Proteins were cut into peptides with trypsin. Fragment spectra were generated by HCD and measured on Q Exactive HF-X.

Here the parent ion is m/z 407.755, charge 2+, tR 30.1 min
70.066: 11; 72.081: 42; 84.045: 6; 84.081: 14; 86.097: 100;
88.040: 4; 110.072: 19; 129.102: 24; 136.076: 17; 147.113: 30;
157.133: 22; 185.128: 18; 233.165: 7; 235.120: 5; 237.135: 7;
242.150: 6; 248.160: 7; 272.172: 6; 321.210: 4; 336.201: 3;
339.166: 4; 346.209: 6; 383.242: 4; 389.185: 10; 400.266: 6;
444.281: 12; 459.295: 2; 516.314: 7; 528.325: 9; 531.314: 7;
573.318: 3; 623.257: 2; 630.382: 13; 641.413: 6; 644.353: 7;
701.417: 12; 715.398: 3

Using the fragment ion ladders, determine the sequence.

Precursor record: m/z 407.755 | charge 2+ | neutral mass 813.495 Da.

From the C-terminus, the y series, with water plus one proton (19.018) as its origin:
y1 147.113: +128.095 = K
y2 248.160: +101.047 = T
y4 444.281: +196.121 = possibly P + V
y5 531.314: +87.033 = S
y6 630.382: +99.068 = V
y7 701.417: +71.035 = A
From: last y ion; to: whole peptide (MH+); difference: 113.09 = L/I

Putting the steps together: LAVS{196.121}TK. This is not a full sequence. Mass does not tell L from I, so L stands for either.

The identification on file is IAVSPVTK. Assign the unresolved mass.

196.121: PV, 196.121 by calculation
Its calculated mass is 813.496 Da, and the precursor gives 813.495.

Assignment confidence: near certain
Assignments:
147.113,y1
248.160,y2
444.281,y4
531.314,y5
630.382,y6
701.417,y7
185.128,b2
129.102,y1-H2O
157.133,a2
70.066,immonium P
72.081,immonium V
84.081,immonium K-NH3
86.097,immonium L/I